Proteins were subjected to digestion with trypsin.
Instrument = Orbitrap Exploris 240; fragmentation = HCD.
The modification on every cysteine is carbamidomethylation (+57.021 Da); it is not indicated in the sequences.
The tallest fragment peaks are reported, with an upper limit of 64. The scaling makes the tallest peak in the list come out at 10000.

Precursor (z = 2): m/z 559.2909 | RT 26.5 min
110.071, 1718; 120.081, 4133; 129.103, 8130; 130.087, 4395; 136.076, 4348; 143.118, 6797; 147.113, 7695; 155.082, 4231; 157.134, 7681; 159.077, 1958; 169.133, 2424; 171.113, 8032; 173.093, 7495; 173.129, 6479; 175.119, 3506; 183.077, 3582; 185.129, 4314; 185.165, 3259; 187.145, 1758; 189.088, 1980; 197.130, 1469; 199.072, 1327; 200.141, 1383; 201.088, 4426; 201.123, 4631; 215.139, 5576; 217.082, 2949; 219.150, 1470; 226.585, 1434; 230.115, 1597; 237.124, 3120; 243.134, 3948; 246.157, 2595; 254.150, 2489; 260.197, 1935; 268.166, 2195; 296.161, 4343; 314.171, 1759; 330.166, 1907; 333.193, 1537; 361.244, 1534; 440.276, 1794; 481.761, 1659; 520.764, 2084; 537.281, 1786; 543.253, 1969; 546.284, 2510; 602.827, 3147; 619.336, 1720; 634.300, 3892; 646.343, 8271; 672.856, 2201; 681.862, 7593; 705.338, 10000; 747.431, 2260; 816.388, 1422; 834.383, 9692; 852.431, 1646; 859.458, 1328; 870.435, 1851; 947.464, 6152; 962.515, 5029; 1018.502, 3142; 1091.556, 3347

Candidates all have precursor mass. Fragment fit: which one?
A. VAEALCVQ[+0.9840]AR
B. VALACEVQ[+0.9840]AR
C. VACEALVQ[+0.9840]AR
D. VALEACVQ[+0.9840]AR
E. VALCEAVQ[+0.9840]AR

(D)

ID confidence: 98%
Interpreted peaks: 175.119 is y1, 246.157 is y2, 634.300 is y5, 705.338 is y6, 834.383 is y7, 947.464 is y8, 1018.502 is y9, 171.113 is b2, 143.118 is a2, 296.161 is int. ALE-H2O, 314.171 is int. ALE